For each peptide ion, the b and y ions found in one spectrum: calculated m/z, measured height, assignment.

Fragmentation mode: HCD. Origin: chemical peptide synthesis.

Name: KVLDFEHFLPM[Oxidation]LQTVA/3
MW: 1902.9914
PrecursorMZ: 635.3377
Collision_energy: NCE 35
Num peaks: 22
189.12 24 y2
228.17 5 b2
290.17 5 y3
341.25 3 b3
435.23 14 b7^2
456.28 7 b4
508.76 20 b8^2
565.31 60 b9^2
603.35 2 b5
613.83 21 b10^2
678.35 2 y6
687.35 100 b11^2
732.39 6 b6
743.89 24 b12^2
775.40 1 y7
807.92 10 b13^2
858.44 4 b14^2
869.45 7 b7
1016.52 7 b8
1129.60 30 b9
1373.69 1 b11
1486.78 1 b12

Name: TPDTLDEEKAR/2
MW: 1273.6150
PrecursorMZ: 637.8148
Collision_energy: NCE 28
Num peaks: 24
175.12 6 y1
199.11 12 b2
246.16 5 y2
314.13 17 b3
374.19 1 y6^2
374.25 7 y3
415.18 12 b4
430.73 2 y7^2
481.25 13 y8^2
503.29 7 y4
528.27 4 b5
538.76 30 y9^2
587.29 100 y10^2
632.34 16 y5
643.29 6 b6
747.36 28 y6
772.34 1 b7
860.45 16 y7
901.38 2 b8
961.49 13 y8
1029.47 1 b9
1076.52 18 y9
1100.51 1 b10
1173.57 2 y10

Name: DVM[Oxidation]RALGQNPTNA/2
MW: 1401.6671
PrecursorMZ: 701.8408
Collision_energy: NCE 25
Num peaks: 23
204.10 27 y2
215.10 2 b2
305.15 4 y3
362.14 2 b3
402.20 80 y4
444.22 2 b8^2
501.25 19 b9^2
516.24 26 y5
518.24 5 b4
549.77 7 b10^2
589.28 13 b5
594.79 2 y11^2
600.30 17 b11^2
644.30 3 y6
657.32 9 b12^2
702.36 100 b6
759.38 9 b7
814.41 4 y8
885.44 1 y9
887.44 39 b8
1001.48 87 b9
1041.54 1 y10
1199.58 15 b11

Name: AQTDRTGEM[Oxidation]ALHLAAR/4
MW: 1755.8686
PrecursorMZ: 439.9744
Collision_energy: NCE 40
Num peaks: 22
175.12 40 y1
200.10 16 b2
215.64 1 y4^2
246.16 10 y2
284.17 63 y5^2
300.17 7 y8^3
317.19 61 y3
340.71 7 y6^2
376.23 3 y7^2
430.28 100 y4
447.91 1 y12^3
514.27 1 y9^2
519.93 2 y14^3
528.26 1 b15^3
542.78 1 y10^2
567.34 64 y5
593.31 1 y11^2
680.42 10 y6
730.35 1 b7
751.46 5 y7
859.39 1 b8
1006.43 1 b9

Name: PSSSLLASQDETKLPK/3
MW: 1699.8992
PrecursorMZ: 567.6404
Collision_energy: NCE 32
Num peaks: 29
147.11 18 y1
185.09 27 b2
244.17 100 y2
272.12 9 b3
293.70 3 y5^2
357.25 21 y3
359.16 12 b4
415.73 6 y7^2
472.24 50 b5
479.76 7 y8^2
485.34 8 y4
523.28 31 y9^2
558.80 22 y10^2
585.32 45 b6
615.34 18 y11^2
656.36 19 b7
671.88 8 y12^2
715.43 24 y6
729.38 4 b14^2
743.39 2 b8
758.91 24 y14^2
802.43 46 y15^2
830.46 43 y7
958.52 17 y8
1045.55 34 y9
1115.52 2 b11
1116.59 28 y10
1216.57 2 b12
1229.67 7 y11

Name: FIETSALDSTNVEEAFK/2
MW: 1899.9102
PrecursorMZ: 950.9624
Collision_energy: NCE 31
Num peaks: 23
147.11 13 y1
261.16 75 b2
294.18 14 y2
365.22 19 y3
390.20 32 b3
491.25 13 b4
494.26 21 y4
578.28 3 b5
623.30 30 y5
649.32 12 b6
722.37 14 y6
762.40 3 b7
836.41 20 y7
877.43 3 y16^2
877.43 3 b8
937.46 21 y8
1024.49 50 y9
1139.52 100 y10
1252.61 69 y11
1323.64 42 y12
1410.67 41 y13
1511.72 32 y14
1640.77 22 y15

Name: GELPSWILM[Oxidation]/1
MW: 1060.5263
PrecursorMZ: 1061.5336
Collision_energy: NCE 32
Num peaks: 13
166.05 43 y1
187.07 13 b2
279.14 100 y2
300.16 43 b3
392.22 24 y3
397.21 12 b4
578.30 29 y4
665.33 2 y5
670.32 100 b6
762.39 85 y6
783.40 62 b7
875.47 12 y7
896.49 9 b8

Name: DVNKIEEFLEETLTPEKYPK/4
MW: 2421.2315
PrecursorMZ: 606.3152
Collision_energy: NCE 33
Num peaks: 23
147.11 16 y1
215.10 26 b2
244.17 49 y2
329.15 11 b3
381.21 24 y6^2
407.23 19 y3
431.74 16 y7^2
488.24 8 b8^2
535.32 10 y4
538.80 18 y9^2
570.32 8 b5
603.32 20 y10^2
667.85 75 y11^2
699.37 15 b6
724.39 35 y12^2
736.72 16 y18^3
761.42 100 y6
797.92 12 y13^2
828.41 51 b7
862.47 42 y7
975.48 47 b8
983.51 14 y16^2
1076.60 20 y9

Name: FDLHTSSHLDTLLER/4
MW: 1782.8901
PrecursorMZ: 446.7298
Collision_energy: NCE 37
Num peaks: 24
175.12 87 y1
263.10 16 b2
304.16 55 y2
376.19 7 b3
385.18 9 b10^3
417.25 100 y3
463.21 17 b8^2
470.24 7 y12^3
498.78 16 y8^2
513.25 9 b4
519.75 3 b9^2
530.33 32 y4
542.29 5 y9^2
577.27 21 b10^2
585.81 3 y10^2
614.29 8 b5
627.79 3 b11^2
631.38 79 y5
636.33 9 y11^2
746.40 84 y6
788.36 3 b7
859.49 43 y7
996.55 6 y8
1170.61 4 y10